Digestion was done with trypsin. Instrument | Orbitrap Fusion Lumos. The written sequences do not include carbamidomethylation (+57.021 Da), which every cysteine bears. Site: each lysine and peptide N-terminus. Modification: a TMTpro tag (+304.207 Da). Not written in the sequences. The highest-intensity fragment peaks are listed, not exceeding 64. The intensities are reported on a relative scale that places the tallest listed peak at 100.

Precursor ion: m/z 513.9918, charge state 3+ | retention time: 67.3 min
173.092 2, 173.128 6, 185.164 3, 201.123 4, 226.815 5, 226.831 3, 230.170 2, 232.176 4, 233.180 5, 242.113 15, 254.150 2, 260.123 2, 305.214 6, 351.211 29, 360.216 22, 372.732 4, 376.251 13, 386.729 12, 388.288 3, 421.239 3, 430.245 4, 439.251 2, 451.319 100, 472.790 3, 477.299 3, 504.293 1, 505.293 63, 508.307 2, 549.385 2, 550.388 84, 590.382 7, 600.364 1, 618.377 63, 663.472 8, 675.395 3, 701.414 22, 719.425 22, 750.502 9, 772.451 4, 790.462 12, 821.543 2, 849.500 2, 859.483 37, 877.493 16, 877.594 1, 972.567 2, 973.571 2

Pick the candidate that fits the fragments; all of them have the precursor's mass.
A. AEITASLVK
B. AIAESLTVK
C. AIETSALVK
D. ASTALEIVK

AEITASLVK, listed as A. The b and y ions that match come to 11 for A, 3 for B, 8 for C and 5 for D.

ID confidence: confident
Peak annotations:
- 173.092: internal TA
- 173.128: internal SL-CO
- 201.123: internal SL
- 242.113: internal TAS-H2O
- 260.123: internal TAS
- 305.214: cleaved tag
- 376.251: b1
- 451.319: y1
- 477.299: a2
- 505.293: b2
- 550.388: y2
- 590.382: a3
- 600.364: b3-H2O
- 618.377: b3
- 663.472: y3
- 701.414: b4-H2O
- 719.425: b4
- 750.502: y4
- 772.451: b5-H2O
- 790.462: b5
- 821.543: y5
- 849.500: a6
- 859.483: b6-H2O
- 877.493: b6
- 972.567: b7-H2O
- 973.571: b7-H2O iso1